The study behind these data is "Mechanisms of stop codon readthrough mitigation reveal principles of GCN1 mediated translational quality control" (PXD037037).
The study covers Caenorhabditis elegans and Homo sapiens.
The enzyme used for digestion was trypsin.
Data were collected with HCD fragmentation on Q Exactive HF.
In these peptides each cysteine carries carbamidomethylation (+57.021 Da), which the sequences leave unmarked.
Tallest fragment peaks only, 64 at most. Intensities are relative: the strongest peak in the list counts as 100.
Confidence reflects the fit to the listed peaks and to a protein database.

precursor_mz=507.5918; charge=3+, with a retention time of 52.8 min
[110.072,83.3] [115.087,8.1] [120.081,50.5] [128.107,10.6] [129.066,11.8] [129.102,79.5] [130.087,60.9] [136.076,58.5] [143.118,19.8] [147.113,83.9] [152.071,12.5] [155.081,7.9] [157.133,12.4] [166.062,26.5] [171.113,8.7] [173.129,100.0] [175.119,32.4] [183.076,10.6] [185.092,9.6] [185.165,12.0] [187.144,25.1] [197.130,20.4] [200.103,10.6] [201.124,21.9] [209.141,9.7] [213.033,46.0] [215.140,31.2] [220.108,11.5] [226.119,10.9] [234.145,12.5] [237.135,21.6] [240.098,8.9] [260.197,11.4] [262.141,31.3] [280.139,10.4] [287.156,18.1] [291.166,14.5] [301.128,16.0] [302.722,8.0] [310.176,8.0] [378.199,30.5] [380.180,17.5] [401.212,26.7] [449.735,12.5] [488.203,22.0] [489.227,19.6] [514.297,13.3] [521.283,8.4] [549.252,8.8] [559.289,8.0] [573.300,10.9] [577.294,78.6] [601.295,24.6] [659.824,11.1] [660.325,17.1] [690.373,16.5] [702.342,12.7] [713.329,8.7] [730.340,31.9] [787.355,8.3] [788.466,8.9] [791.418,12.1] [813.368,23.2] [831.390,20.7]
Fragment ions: 147.113 y1 +K; 234.145 y2 +S; 291.166 y3 +G; 378.199 y4 +S; 577.294 y6 +AQ; 690.373 y7 +L; 791.418 y8 +T; 488.203 b4; 601.295 b5 +L; 730.340 b6 +E; 831.390 b7 +T; 129.102 y1-H2O; 130.087 y1-NH3; 489.227 y5-NH3; 559.289 y6-H2O; 813.368 b7-H2O; 573.300 a5; 702.342 a6
ID: TDRDLETLAQSGSK, 0.99
Mods: none; Calculated mass: 1519.7478 Da; Matched intensity: 38%; Protein match: Uncharacterized protein (CELE_R04D3.3, Q21713); Location: 221-234; Organism: Caenorhabditis elegans; Neutral mass: 1519.754 Da; Residues whose order the peaks leave open: T1-D4, A9-Q10